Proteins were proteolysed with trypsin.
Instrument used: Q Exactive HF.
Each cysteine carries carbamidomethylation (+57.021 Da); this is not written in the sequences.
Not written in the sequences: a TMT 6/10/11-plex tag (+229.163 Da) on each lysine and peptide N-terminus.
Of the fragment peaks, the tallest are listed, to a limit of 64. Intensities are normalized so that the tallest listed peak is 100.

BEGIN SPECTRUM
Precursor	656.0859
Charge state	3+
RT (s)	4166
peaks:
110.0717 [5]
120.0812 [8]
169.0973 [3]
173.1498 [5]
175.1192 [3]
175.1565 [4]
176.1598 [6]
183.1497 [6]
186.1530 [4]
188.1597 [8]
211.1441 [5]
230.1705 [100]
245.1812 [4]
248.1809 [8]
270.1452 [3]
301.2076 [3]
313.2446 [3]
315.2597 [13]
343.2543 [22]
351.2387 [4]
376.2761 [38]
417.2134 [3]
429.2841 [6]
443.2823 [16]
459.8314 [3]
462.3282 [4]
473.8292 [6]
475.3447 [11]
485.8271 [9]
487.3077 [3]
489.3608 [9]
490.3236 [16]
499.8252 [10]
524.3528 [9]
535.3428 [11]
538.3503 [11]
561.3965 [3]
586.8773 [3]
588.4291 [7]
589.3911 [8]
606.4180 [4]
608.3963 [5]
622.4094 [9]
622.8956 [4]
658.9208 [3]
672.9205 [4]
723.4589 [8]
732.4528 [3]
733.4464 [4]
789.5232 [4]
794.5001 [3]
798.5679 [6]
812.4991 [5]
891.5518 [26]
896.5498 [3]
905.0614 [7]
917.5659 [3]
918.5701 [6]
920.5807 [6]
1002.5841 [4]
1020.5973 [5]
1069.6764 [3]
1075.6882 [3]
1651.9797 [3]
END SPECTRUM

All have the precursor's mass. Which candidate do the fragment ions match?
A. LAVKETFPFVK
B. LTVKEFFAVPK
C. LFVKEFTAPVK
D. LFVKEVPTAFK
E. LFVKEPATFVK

Option E: LFVKEPATFVK. Ion types: b and y; matched: 6 for A, 3 for B, 11 for C, 10 for D and 16 for E.

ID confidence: 99%
Fragment annotation:
- y1 +K, 376.28
- y2 +V, 475.34
- y3 +F, 622.41
- y4 +T, 723.46
- y5 +A, 794.50
- y6 +P, 891.55
- y7 +E, 1020.60
- y10^2+ +FVK, 812.50
- b1 +L, 343.25
- b2 +F, 490.32
- b3 +V, 589.39
- b4^2+ +K, 473.83
- b5 +E, 1075.69
- b5^2+, 538.35
- b6^2+ +P, 586.88
- b8^2+ +AT, 672.92
- y7-18, 1002.58
- a1, 315.26
- a2, 462.33
- a3, 561.40
- PAT internal, 270.15
- PATF internal, 417.21
- FVKE internal, 733.45
- imm. F, 120.08
- whole tag, 230.17